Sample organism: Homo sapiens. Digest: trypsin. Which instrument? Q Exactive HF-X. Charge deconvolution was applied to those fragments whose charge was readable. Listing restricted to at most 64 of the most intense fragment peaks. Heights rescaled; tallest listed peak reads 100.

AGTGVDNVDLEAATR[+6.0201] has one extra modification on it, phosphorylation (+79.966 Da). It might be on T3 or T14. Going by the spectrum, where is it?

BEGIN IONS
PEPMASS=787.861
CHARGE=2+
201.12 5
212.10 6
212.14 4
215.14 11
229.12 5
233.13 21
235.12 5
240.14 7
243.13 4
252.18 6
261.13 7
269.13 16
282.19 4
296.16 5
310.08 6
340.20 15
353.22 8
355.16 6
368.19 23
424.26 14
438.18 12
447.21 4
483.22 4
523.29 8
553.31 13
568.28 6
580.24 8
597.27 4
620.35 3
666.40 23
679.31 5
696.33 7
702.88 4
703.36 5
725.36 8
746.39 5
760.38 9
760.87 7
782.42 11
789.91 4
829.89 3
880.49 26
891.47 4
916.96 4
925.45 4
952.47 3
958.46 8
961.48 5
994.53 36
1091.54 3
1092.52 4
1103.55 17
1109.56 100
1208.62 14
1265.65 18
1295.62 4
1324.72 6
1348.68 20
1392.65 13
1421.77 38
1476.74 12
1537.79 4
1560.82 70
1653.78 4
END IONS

Localization to T3 is in line with y(8) at 880.49, y(9) at 994.53 and y(10) at 1109.56; localization to T14 is not. The site of modification is T3; the peptide is AGT[+79.9663]GVDNVDLEAATR[+6.0201].

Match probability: 99%
Labelled peaks:
ion	m/z
int DL-CO	201.12
b(3)-H3PO4	212.10
int LE-CO	215.14
int DL	229.12
int LE	243.13
b(4)-H3PO4	269.13
y(2)	282.19
b(3)	310.08
y(3)	353.22
b(5)-H3PO4	368.19
y(4)	424.26
b(6)-H3PO4	483.22
y(5)	553.31
b(7)-H3PO4	597.27
y(6)	666.40
b(8)-H3PO4	696.33
y(14)-H3PO4 2+	703.36
y(8)	880.49
y(9)	994.53
y(10)-H2O	1091.54
y(10)-NH3	1092.52
y(10)	1109.56
y(11)	1208.62
y(12)	1265.65
y(13)-H3PO4	1348.68